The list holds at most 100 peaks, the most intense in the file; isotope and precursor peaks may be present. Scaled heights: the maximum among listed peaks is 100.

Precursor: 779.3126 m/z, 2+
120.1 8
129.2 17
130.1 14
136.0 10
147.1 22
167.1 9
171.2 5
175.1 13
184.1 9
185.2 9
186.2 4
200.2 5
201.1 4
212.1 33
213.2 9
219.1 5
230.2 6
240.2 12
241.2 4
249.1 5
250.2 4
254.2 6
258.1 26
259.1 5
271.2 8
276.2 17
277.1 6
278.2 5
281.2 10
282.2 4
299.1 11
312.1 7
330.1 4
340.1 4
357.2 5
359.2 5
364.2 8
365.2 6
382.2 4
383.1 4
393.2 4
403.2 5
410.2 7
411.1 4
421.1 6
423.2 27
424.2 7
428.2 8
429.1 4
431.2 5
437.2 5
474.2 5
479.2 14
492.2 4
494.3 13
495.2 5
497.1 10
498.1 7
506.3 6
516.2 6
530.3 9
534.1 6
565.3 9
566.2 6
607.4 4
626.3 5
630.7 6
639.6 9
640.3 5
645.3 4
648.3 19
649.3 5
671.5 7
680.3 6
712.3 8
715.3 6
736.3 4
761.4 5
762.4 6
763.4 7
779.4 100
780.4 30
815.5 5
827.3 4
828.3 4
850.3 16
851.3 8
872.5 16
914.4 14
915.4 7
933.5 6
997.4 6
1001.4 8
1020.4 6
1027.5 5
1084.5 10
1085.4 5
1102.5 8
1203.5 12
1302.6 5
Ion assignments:
- 147.1: y1
- 276.2: y2
- 423.2: y3
- 494.3: y4
- 565.3: y5
- 712.3: y6
- 827.3: y7
- 914.4: y8
- 680.3: y12(2+)
- 410.2: b4
- 497.1: b5
- 129.2: y1-H2O
- 258.1: y2-H2O
- 393.2: b4-NH3
- 479.2: b5-H2O
- 626.3: b6-H2O
- 171.2: a2
- 382.2: a4
- 120.1: imm F
- 424.2: y3 isotope
- 495.2: y4 isotope
- 915.4: y8 isotope
Hits:
* [Gln->pyro-Glu]-QSPNSM[Oxidation]SDM[Oxidation]AAFEK (confidence 99%)
Modified residues: cyclisation to pyroglutamate on the N-terminus, oxidation on M6 and oxidation on M9
Molecular formula: C63H96N16O26S2
Theoretical neutral mass: 1556.6123 Da
Error: -1.1 ppm
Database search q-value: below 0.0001
Protein: Ubiquinol oxidase subunit 2 (cyoA, A0A9Q6Z9G2)
Protein positions: 240-253
Measured neutral mass: 1556.611 Da
Order not shown by the fragments: Q1-S2, P3-N4

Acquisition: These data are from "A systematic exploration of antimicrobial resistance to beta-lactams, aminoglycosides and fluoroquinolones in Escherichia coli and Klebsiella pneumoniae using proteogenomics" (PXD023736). Taxon: Escherichia coli. Recorded for this sample: material: cell pellet; medium: Mueller-Hinton II broth; time: overnight culture. Digestion was done with trypsin. Spectra were recorded on Orbitrap Fusion Lumos using HCD fragmentation. Fragment m/z values are accurate only to about 0.5.